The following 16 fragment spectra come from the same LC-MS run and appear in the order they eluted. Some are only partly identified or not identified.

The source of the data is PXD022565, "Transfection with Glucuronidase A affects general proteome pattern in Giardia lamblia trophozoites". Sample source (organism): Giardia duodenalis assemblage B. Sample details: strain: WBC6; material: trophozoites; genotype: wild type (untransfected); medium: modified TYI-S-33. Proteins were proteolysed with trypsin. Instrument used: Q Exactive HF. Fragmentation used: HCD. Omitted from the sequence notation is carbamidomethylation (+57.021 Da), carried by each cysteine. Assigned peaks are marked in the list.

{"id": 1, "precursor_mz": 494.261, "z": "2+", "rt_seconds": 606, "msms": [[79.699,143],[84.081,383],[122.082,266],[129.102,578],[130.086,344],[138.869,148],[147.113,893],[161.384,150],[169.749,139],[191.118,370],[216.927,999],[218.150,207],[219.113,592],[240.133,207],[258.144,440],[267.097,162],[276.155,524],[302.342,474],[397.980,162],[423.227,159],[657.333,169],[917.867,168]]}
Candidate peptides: unidentified

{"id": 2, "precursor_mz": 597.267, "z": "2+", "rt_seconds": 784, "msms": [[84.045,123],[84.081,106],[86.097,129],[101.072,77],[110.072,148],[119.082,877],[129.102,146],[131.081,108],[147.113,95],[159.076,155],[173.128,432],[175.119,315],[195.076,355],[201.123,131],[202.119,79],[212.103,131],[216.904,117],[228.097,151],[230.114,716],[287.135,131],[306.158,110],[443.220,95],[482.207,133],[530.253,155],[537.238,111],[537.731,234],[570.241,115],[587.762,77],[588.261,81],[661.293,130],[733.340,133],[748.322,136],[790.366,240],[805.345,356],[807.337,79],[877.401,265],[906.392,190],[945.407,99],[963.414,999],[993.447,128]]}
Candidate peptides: no reliable match
Several fragments fit a peptide of similar m/z: TQGTGSMSHMR, charge 2, m/z 596.76; its peaks: 175.119 (y1), 230.114 (b2), 287.135 (b3), 306.158 (y2), 443.220 (y3), 530.253 (y4), 661.293 (y5), 748.322 (y6), 805.345 (y7), 906.392 (y8), 963.414 (y9)

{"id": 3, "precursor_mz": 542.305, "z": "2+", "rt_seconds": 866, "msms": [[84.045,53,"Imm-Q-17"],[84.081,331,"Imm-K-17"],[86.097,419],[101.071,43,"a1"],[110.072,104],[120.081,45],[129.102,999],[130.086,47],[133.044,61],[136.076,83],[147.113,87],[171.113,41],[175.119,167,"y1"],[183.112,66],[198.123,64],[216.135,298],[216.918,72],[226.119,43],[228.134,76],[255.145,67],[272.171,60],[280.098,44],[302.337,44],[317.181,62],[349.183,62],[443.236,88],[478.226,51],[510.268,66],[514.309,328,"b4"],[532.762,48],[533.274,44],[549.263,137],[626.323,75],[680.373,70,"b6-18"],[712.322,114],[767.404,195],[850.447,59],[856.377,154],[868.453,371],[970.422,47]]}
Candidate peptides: {"QRTKSPGPGR": "toss-up", "SPAGRQRSPK": "long shot"}
Different peptides fit this precursor.
Further peaks fit a co-eluting peptide: LNGSYAESSR, charge 2, m/z 542.26; its peaks: 228.134 (b2), 349.183 (y3), 478.226 (y4), 549.263 (y5), 712.322 (y6), 856.377 (y8), 970.422 (y9)

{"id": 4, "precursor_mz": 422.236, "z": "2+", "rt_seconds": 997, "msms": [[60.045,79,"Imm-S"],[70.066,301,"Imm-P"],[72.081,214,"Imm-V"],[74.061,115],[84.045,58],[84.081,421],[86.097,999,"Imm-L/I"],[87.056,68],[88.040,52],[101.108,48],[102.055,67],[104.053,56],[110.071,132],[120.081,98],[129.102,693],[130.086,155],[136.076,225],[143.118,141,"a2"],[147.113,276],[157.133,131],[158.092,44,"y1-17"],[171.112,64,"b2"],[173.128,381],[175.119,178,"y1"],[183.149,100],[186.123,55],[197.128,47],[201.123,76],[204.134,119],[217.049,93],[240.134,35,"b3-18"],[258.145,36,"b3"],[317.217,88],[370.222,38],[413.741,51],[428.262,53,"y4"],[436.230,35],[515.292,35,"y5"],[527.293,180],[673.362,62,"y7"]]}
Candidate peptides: {"GLSASPGVR": "likely"}

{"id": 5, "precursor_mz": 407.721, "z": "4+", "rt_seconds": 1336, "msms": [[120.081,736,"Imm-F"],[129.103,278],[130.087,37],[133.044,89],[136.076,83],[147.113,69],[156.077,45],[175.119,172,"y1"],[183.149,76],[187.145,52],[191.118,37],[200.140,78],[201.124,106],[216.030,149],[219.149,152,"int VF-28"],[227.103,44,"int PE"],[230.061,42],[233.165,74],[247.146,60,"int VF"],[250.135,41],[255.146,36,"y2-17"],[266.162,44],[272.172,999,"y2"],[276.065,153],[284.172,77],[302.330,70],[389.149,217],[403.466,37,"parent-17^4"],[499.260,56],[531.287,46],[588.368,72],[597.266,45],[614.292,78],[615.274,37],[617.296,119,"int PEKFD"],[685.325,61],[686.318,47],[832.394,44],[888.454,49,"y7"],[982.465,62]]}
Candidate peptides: {"KVFVEHPEKFDPR": "likely"}
Further peaks fit a co-eluting peptide: CDLFADTNHK, charge 3, m/z 407.52; its peaks: 147.113 (y1), 276.065 (b2), 284.172 (y2), 389.149 (b3), 499.260 (y4), 614.292 (y5), 685.325 (y6), 832.394 (y7)

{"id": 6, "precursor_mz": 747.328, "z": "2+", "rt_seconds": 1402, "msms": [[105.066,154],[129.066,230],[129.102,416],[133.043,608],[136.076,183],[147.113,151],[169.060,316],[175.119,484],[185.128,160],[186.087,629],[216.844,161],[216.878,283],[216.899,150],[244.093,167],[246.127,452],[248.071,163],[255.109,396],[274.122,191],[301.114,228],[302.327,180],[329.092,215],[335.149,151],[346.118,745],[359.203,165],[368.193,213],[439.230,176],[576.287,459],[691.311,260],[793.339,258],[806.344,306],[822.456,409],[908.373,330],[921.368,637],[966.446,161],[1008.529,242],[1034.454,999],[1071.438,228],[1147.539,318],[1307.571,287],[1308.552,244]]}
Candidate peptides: no reliable match

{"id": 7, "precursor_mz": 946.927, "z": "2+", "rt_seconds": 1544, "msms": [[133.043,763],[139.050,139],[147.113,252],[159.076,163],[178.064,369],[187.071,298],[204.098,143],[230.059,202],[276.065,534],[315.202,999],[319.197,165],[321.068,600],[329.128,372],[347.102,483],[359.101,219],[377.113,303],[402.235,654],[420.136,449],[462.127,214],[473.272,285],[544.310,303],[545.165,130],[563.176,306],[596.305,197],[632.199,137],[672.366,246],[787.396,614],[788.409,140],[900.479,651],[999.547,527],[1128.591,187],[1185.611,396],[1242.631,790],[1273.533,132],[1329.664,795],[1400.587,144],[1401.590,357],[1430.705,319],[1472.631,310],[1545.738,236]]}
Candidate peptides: not identified

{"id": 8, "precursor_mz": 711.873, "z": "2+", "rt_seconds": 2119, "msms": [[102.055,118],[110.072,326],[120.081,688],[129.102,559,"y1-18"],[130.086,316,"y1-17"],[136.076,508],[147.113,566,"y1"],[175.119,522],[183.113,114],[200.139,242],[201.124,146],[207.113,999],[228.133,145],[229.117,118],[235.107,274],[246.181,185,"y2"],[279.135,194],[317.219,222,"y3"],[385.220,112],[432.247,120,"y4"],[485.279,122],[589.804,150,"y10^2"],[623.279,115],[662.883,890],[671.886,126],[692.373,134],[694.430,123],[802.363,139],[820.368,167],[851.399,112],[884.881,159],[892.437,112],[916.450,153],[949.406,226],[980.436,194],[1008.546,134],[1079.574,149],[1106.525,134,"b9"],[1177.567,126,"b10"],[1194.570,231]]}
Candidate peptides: {"MLSRM[Oxidation]DIKDAVK": "toss-up", "M[Oxidation]LSRMDIKDAVK": "long shot"}
Too few site-determining ions to place the modification firmly.

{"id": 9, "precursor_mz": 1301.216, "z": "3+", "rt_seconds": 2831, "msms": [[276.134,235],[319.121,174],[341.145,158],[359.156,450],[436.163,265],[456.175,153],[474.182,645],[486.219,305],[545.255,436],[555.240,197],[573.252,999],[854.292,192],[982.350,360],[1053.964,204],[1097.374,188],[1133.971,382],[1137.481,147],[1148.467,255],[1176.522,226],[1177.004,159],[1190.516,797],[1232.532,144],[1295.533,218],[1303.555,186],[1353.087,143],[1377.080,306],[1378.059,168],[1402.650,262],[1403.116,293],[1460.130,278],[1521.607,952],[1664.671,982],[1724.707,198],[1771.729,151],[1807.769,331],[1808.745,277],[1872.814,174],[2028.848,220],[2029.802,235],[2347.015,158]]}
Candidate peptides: unidentified

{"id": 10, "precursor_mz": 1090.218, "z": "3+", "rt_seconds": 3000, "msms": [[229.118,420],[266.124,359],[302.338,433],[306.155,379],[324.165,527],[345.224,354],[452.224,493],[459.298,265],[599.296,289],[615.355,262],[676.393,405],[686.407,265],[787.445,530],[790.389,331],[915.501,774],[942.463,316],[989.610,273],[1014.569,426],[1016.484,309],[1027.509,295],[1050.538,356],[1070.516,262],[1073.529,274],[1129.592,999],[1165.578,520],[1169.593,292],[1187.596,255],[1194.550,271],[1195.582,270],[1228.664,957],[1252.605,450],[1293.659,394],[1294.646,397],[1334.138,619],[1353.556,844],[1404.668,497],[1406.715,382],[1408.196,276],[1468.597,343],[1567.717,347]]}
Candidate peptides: unknown

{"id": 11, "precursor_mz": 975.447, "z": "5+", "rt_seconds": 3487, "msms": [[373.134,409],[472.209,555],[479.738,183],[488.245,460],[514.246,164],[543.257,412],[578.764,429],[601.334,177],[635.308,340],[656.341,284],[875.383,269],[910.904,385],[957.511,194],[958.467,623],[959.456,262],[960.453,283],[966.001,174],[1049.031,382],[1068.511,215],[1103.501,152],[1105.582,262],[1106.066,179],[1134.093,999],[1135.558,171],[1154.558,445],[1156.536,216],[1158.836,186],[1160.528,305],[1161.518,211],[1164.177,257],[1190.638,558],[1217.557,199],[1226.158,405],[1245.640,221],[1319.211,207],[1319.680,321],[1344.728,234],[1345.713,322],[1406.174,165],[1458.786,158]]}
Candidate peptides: unidentified

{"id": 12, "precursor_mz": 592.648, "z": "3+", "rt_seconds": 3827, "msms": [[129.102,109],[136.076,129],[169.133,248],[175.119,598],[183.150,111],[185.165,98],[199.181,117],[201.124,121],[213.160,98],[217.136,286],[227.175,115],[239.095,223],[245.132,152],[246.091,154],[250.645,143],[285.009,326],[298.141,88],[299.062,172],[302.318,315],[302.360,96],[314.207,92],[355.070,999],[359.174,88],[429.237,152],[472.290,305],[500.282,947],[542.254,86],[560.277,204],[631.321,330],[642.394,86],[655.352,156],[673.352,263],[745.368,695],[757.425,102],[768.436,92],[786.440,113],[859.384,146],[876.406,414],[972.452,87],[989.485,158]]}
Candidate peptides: no peptide assigned

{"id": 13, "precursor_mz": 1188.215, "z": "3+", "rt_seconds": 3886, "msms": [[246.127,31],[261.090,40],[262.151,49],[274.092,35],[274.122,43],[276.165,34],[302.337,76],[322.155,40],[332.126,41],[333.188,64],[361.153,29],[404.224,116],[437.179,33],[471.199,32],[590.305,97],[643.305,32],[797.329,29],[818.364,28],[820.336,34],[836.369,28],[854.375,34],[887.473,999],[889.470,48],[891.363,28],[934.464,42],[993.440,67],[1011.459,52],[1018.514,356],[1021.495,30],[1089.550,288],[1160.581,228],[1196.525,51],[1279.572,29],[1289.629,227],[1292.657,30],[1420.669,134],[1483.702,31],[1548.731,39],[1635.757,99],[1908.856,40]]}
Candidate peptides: no confident match

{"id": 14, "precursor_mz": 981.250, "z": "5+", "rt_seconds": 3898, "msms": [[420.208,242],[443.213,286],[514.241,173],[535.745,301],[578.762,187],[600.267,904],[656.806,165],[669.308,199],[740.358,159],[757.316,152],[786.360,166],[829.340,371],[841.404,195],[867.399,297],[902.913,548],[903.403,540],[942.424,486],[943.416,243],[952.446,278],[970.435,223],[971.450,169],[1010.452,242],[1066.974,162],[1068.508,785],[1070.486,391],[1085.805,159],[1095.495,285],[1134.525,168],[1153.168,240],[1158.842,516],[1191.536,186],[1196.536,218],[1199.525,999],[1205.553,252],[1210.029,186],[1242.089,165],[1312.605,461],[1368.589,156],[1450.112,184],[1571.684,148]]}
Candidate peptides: unknown

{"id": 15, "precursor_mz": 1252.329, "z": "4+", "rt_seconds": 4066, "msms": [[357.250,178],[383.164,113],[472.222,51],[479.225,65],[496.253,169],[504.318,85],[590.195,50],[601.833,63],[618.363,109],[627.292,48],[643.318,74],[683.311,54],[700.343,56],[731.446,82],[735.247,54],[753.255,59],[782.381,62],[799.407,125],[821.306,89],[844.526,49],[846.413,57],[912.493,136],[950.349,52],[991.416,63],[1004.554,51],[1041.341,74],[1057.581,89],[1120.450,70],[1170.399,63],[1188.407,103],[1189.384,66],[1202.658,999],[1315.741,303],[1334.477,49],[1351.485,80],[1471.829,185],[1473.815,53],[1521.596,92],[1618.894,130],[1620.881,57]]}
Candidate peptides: no peptide assigned

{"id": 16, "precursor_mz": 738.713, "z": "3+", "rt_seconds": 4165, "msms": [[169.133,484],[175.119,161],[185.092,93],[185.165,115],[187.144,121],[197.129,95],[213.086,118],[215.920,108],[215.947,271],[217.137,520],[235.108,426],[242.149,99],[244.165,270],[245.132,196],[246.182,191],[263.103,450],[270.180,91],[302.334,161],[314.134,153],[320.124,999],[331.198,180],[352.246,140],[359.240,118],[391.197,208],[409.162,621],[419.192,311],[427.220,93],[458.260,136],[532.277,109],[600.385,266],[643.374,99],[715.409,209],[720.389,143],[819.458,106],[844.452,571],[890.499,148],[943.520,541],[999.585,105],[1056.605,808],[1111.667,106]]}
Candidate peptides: unidentified
Several fragments fit a peptide of similar m/z: DFGVLVEDAGIALR, charge 2, m/z 737.90; its peaks: 175.119 (y1), 263.103 (b2), 320.124 (b3), 359.240 (y3), 419.192 (b4), 532.277 (b5), 600.385 (y6), 715.409 (y7), 844.452 (y8), 943.520 (y9), 1056.605 (y10)